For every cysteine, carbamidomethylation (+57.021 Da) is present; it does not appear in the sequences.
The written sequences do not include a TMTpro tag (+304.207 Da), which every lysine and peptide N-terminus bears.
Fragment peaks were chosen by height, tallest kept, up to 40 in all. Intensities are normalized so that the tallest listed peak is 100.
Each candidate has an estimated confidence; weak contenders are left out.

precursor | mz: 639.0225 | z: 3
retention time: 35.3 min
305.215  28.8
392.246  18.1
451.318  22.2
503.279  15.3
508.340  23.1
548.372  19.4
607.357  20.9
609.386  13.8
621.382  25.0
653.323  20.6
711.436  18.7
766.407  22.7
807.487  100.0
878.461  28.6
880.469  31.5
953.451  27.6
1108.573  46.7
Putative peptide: SCTLARDPTTGK (99%)
PTMs: only the fixed ones
Molecular formula: C68[13C]14H141N19[15N]4O26S
Precursor mass error: -1.7 ppm
Protein: Poly(U)-binding-splicing factor PUF60 (PUF60, Q9UHX1)
Measured neutral mass: 1914.046 Da
Labelled peaks: y5 at 807.487, b7 at 1108.573, intact tag at 305.215, y2 at 508.340, b4 at 766.407, y1 at 451.318, b3 at 653.323, b1 at 392.246, y3 at 609.386

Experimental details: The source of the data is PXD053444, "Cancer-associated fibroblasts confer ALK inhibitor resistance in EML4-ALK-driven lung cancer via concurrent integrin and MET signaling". organism=Homo sapiens. The sample: run type: fraction series; extract: whole proteome (no phospho-enrichment); tmt channels: vehicle (DMSO) or ALK inhibitor (AL1), monoculture or coculture with fibroblasts, 4 replicates each; fraction: 16. Protease for the digest: trypsin. MS/MS acquired on Q Exactive.